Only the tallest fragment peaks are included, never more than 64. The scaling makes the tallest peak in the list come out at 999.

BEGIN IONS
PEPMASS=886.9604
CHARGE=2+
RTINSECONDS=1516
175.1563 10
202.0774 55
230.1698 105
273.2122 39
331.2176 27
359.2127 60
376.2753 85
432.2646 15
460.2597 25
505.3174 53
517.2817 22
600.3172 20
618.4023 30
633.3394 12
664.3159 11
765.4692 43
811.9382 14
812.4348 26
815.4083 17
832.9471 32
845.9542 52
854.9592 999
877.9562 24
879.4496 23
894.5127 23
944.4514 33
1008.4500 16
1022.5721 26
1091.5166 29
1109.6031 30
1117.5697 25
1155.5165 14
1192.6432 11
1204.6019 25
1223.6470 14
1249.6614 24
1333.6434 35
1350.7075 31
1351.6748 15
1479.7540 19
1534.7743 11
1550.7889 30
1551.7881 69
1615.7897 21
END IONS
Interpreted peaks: intact tag = 230.1698, a1 = 331.2176, b1 = 359.2127, y1 = 376.2753, a2 = 432.2646, b2 = 460.2597, y2 = 505.3174, b3 = 517.2817, b4-CH4SO = 600.3172, y3 = 618.4023, b4 = 664.3159, y4 = 765.4692, b6-CH4SO = 815.4083, parent-CH4SO(2+) = 854.9592, parent-H2O(2+) = 877.9562, y5 = 894.5127, b7-CH4SO = 944.4514, b7 = 1008.4500, y6 = 1022.5721, b8-CH4SO = 1091.5166, y7 = 1109.6031, b8 = 1155.5165, y8-CH4SO = 1192.6432, b9-CH4SO = 1204.6019, y9-CH4SO = 1249.6614, b10-CH4SO = 1333.6434, y10-CH4SO = 1350.7075
Leading candidate: (tmt)-ETGM(ox)SQEFIEK(tmt), probability 99%
Molecular formula: C71[13C]8H127N15[15N]2O26S
Monoisotopic mass: 1771.9068 Da
Intensity explained: 80%
Bond coverage: 10 of 10
Precursor neutral mass: 1771.906 Da
Residues the ladder does not order: none

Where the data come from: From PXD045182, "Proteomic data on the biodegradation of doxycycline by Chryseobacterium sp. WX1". Sampled organism(s): Chryseobacterium sp. P567. Sample details: strain: WX1; material: cells; time: 24 h; medium: doxycycline degradation medium. Cleaved with trypsin. Peptides were fragmented with HCD and the spectra were recorded on Orbitrap Exploris 480.